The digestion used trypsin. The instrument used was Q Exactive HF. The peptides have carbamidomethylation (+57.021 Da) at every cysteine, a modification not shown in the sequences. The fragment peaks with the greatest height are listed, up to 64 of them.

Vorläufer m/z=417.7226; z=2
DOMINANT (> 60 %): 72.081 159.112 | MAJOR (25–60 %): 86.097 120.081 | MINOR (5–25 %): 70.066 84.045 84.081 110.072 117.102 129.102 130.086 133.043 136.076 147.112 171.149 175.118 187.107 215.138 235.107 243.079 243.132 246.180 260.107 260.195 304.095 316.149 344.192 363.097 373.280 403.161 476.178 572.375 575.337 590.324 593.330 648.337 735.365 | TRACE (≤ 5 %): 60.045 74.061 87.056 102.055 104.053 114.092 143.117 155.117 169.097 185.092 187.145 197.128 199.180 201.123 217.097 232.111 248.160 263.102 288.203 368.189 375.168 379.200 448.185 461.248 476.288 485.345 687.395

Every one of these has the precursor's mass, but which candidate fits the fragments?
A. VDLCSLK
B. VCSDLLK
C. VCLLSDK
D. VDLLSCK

(B)
Tally of matched b and y ions: 4 for A, 7 for B, 5 for C and 3 for D.

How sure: 0.98
Fragment annotation:
147.112	y1
260.195	y2
373.280	y3
575.337	y5
735.365	y6
368.189	y6²⁺
260.107	b2
129.102	y1-H2O
130.086	y1-NH3
232.111	a2
316.149	int SDL
363.097	int CSD
476.178	int CSDL
60.045	immonium S
72.081	immonium V
84.081	immonium K-NH3
86.097	immonium L/I
133.043	immonium C(cam)